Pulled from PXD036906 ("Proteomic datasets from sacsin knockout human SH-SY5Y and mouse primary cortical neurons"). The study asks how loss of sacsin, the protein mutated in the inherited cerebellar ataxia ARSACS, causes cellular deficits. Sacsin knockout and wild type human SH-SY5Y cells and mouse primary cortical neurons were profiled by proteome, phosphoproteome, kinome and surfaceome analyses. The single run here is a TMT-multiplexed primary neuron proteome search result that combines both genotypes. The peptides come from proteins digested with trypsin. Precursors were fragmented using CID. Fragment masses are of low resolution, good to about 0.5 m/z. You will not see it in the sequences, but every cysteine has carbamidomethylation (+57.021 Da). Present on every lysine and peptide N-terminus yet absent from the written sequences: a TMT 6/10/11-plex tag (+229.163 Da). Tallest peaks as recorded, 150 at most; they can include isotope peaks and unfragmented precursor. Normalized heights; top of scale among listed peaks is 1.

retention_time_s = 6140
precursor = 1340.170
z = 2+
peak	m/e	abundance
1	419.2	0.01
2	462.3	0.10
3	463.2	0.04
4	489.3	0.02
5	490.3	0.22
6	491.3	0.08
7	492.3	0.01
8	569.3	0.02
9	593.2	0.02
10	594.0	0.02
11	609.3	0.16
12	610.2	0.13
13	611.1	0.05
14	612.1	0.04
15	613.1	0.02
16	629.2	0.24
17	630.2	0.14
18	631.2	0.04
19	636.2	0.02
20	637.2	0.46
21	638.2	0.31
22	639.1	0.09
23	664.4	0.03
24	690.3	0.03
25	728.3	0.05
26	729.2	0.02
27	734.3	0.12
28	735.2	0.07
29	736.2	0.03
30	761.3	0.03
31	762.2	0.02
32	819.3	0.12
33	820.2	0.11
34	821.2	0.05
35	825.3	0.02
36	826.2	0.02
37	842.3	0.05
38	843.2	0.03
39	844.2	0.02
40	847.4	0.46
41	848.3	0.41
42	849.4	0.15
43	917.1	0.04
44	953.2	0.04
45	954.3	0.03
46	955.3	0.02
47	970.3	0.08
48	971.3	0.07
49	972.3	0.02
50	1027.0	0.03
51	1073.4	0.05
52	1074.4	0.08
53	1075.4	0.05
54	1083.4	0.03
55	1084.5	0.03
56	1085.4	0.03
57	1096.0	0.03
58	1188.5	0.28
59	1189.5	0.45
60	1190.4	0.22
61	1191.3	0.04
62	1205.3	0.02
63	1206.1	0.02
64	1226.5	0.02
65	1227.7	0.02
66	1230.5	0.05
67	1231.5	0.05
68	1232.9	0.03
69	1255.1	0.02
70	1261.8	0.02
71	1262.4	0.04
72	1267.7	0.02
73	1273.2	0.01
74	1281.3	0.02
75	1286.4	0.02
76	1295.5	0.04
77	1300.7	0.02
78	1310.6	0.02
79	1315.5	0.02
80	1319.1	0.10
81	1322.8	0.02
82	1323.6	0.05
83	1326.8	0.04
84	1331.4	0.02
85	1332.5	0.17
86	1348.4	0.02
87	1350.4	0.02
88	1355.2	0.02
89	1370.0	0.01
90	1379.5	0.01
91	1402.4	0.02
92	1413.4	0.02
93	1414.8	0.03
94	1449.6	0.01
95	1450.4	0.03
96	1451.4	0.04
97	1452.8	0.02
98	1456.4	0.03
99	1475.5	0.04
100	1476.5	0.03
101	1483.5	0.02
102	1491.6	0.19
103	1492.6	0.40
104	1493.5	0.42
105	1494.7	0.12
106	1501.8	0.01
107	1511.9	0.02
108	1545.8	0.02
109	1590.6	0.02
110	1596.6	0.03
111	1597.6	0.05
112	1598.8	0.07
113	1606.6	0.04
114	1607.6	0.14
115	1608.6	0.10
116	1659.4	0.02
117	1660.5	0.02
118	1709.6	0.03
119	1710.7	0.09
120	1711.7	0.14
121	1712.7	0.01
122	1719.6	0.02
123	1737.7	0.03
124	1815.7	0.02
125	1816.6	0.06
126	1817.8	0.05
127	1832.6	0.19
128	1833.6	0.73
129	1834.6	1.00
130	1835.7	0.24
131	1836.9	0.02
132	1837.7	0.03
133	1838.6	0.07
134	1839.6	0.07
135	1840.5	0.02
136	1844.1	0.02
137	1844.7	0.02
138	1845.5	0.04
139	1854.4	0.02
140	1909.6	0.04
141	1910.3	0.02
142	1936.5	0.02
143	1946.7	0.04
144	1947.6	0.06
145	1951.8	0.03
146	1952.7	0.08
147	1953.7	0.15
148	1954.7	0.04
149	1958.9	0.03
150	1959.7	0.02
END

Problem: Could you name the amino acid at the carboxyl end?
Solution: R (arginine).

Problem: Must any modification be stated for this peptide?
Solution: No modifications to list.

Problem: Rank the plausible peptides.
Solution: PYFPIPEDCTFIQNVPLEDR
Match probability: 0.99

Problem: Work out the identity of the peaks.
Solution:
462.3: a2
490.3: b2
491.3: b2 13C
609.3: a3
629.2: y5
637.2: b3
728.3: y6
729.2: y6 13C
734.3: b4
819.3: a5
842.3: y7
843.2: y7 13C
847.4: b5
970.3: y8
1073.4: b7
1083.4: y9
1188.5: b8
1230.5: y10
1231.5: y10 13C
1449.6: b10
1491.6: y12
1596.6: b11
1606.6: y13
1709.6: b12
1832.6: y15
1837.7: b13
1951.8: b14